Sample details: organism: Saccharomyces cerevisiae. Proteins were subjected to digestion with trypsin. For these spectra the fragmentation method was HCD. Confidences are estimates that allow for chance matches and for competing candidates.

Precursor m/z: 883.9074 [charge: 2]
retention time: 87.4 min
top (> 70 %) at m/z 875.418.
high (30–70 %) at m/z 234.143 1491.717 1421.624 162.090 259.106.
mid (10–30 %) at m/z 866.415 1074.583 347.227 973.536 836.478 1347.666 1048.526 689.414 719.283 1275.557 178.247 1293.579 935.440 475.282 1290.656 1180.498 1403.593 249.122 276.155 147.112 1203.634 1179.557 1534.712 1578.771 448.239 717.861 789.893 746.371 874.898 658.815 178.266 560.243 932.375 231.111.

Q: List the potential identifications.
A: SFTDHMLTAEWTAEK (99%)

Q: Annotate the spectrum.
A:
y1: 147.112
y2: 276.155
y4: 448.239
y8: 935.440
y9: 1048.526
y10: 1179.557
y11(2+): 658.815
b6: 719.283
p-H2O(2+): 874.898